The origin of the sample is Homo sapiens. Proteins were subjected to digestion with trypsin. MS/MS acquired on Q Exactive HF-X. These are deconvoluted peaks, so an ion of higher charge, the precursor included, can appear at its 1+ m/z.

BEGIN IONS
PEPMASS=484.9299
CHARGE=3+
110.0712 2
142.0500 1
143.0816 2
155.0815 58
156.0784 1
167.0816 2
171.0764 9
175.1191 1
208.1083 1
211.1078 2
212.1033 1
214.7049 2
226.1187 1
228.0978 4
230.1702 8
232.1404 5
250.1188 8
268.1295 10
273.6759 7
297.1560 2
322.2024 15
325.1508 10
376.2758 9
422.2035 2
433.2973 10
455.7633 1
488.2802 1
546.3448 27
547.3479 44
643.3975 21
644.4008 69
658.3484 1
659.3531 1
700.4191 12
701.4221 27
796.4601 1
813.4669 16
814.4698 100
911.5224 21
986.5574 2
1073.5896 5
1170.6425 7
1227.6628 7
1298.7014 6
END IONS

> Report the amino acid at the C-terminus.
It is arginine (R).

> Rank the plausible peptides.
GPAGPSGPAGK[TMT6plex]DGR (99%)

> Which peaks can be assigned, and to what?
- y1, 175.1191
- y2, 232.1404
- y8, 986.5574
- y9, 1073.5896
- y10, 1170.6425
- y11, 1227.6628
- y12, 1298.7014
- b2, 155.0815
- b3, 226.1187
- y6-H2O, 814.4698
- y7-H2O, 911.5224
- b3-H2O, 208.1083
- cleaved tag, 230.1702